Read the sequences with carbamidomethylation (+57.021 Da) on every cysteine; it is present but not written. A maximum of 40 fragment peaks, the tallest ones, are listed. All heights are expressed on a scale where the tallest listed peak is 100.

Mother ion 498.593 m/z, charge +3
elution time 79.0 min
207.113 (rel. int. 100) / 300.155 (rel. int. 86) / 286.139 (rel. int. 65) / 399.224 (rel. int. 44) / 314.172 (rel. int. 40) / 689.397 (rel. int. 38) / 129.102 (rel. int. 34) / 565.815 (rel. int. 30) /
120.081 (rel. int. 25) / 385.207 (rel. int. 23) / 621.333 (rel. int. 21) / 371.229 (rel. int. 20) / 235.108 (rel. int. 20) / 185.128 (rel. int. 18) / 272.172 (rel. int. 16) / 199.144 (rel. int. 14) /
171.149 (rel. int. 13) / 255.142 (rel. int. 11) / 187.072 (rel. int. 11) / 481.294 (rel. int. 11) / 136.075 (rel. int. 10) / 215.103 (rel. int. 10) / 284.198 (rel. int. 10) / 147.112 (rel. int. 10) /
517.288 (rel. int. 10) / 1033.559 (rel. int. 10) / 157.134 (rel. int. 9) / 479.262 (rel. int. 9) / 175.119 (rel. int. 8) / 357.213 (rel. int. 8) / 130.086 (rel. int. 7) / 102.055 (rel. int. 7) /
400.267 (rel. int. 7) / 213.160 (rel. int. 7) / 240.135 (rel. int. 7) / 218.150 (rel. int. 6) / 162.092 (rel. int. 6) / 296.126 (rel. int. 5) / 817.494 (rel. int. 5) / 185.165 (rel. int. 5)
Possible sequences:
* SFEPSEKPIFNAK (0.99)
Mods: none
Formula: C69H104N16O21
Share of listed intensity explained: 42%
Cleavages seen: 8 of 12
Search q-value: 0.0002
Protein: ATP synthase subunit gamma, mitochondrial (ATP3, P38077)
Species: Saccharomyces cerevisiae
Measured neutral mass: 1492.757 Da
Cleavage: one end was not made by the enzyme
Explained peaks: 102.055 imm. E, 120.081 imm. F, 129.102 y1-H2O, 130.086 y1-NH3, 147.112 y1, 207.113 a2, 218.150 y2, 235.108 b2, 240.135 y4^2, 479.262 y4, 517.288 y9^2, 565.815 y10^2, 621.333 y11-H2O^2, 689.397 y6, 817.494 y7, 1033.559 y9

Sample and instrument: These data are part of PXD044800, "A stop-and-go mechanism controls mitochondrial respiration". Taxon: Saccharomyces cerevisiae. Sample details: material: mitochondria. Protein digestion was performed with trypsin. The mass spectrometer used for acquisition was Orbitrap Exploris 480.